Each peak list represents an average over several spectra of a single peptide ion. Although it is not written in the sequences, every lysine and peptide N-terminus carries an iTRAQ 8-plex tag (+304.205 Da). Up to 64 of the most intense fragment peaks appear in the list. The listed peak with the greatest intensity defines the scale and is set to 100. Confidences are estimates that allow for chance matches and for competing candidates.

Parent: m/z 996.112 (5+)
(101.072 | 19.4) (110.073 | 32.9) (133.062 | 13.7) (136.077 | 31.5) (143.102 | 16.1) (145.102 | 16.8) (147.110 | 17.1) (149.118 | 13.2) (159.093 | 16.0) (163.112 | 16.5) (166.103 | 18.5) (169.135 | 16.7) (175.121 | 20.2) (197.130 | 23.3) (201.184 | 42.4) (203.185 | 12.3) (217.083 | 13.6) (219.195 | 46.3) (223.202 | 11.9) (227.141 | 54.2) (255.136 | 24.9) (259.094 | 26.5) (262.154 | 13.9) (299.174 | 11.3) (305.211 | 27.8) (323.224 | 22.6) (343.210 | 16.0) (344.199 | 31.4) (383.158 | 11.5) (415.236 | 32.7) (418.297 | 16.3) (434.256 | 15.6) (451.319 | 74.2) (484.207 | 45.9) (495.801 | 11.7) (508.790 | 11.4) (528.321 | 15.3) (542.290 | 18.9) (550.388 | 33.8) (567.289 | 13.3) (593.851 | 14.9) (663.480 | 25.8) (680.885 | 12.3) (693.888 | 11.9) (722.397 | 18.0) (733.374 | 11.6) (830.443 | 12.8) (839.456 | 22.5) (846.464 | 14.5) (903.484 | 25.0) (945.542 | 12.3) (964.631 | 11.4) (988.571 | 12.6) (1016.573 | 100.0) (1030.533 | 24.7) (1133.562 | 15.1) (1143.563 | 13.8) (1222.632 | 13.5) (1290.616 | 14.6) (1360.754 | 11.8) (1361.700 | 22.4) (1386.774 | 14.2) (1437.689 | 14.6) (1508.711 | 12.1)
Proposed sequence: IYQHVLQAEGFSPSDTVFFDDNADN[Deamidated]IEGAN[Deamidated]QLGITSILVK
Confidence in the match: 30%
Next best: IYQHVLQAEGFSPSDTVFFDDN[Deamidated]ADNIEGAN[Deamidated]QLGITSILVK, 30%; IYQHVLQAEGFSPSDTVFFDDN[Deamidated]ADN[Deamidated]IEGANQLGITSILVK, 30%
Species: Escherichia coli
Fragment assignments, taking the likeliest candidate: 451.32 y1 | 550.39 y2 | 663.48 y3 | 964.63 y6 | 988.57 y16++ | 418.30 b1 | 846.46 b4 | 945.54 b5 | 593.85 b7++ | 1386.77 b9 | 693.89 b9++ | 722.40 b10++ | 839.46 b12++ | 415.24 b4-NH3++ | 830.44 b12-H2O++ | 1030.53 b16-H2O++ | 299.17 int(QLG) | 101.07 imm. Q | 110.07 imm. H | 136.08 imm. Y | 305.21 cleaved tag

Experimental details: Organism: Escherichia coli. The experiment used HCD for fragmentation.